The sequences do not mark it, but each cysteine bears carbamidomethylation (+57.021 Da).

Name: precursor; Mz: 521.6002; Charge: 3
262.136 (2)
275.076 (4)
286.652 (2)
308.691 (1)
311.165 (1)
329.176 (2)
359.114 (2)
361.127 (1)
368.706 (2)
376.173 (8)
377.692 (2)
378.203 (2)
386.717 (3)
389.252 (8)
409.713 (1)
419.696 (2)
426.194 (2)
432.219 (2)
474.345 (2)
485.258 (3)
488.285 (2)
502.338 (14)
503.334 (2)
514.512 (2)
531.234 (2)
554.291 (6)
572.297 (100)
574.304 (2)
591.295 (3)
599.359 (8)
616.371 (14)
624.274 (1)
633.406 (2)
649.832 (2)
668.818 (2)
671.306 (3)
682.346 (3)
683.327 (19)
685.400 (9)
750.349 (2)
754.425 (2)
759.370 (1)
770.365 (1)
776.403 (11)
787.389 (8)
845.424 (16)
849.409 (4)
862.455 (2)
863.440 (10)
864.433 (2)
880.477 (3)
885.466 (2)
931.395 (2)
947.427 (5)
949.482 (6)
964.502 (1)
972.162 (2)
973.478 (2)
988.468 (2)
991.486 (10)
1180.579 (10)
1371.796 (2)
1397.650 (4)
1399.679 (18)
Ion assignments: y(2) +DK (262.14) | y(3) +N (376.17) | y(5) +PV (572.30) | y(5)^2+ (286.65) | y(7) +SQ (787.39) | y(8) +C (947.43) | y(9)^2+ +N (531.23) | b(3) +KFI (389.25) | b(4) +I (502.34) | b(5) +N (616.37) | b(5)^2+ (308.69) | b(6) +C (776.40) | b(7) +S (863.44) | b(7)^2+ (432.22) | b(8) +Q (991.49) | y(5)-H2O (554.29) | y(6)-H2O (682.35) | y(6)-NH3 (683.33) | y(7)-NH3 (770.37) | b(5)-NH3 (599.36) | b(6)-NH3 (759.37) | b(7)-H2O (845.42) | b(8)-H2O (973.48) | b(12)-NH3 (1399.68) | int. NC (275.08) | int. PVN (311.17) | int. PVND (426.19)
Peptide matches:
1. KFIINCSQPVNDK (confident, 99%)
Modifications: only the fixed ones | Molecular formula: C68H111N19O21S | Monoisotopic mass: 1561.7923 Da | Share of listed intensity explained: 74% | Bond coverage: 8 of 12 | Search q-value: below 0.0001 | Protein: Ribosomal protein L22e (PDIGIT_LOCUS2959, A0A9W4XFG2) | Protein positions: 18-30 | Protein's organism: Periconia digitata | Measured neutral mass: 1561.779 Da | Residues whose order the peaks leave open: K1-I3, P9-V10, D12-K13

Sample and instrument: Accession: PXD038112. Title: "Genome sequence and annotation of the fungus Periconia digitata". The sample is from Periconia digitata. Sample conditions: strain: Y3 (CNCM I-4278); material: mycelium. The peptides come from proteins digested with trypsin. Data were collected on timsTOF Pro.